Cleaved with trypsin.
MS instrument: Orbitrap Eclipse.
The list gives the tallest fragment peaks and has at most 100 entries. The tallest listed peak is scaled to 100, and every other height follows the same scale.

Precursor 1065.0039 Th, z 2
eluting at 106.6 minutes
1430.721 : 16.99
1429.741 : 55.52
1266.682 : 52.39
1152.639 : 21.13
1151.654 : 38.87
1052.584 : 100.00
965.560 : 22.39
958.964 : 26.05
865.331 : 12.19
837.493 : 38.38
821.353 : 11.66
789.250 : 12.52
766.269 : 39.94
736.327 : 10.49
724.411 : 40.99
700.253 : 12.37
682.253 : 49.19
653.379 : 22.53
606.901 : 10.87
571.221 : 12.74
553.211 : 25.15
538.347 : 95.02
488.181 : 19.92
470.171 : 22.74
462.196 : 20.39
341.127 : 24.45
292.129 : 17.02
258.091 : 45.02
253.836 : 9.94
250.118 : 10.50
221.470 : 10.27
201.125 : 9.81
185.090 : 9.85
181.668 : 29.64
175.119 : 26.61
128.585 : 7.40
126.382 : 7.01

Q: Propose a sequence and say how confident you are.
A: [Gln->pyro-Glu]-QTPC[Carbamidomethyl]TEYDVSQLADHLLR
Confidence: 99%
Other candidates: none in contention

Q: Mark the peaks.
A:
y1	175.119
a2	185.090
internal PC[Carbamidomethyl]	258.091
b3-18	292.129
b4	470.171
internal PC[Carbamidomethyl]TE	488.181
y4	538.347
b5-18	553.211
b5	571.221
y5	653.379
b6-18	682.253
y6	724.411
internal PC[Carbamidomethyl]TEYD	766.269
y7	837.493
y16(2+)	958.964
y8	965.560
y9	1052.584
y10	1151.654
y11	1266.682
y12	1429.741

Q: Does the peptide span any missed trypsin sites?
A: None.

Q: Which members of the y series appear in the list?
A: y1, y4, y5, y6, y7, y8, y9, y10, y11, y12 and y16.

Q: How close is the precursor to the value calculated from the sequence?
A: The error is +1.8 ppm relative to the theoretical m/z of 1065.0020.

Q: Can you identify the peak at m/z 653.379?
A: The peak at m/z 653.379 comes from y5, that is, the last 5 residues (DHLLR), charge 1+.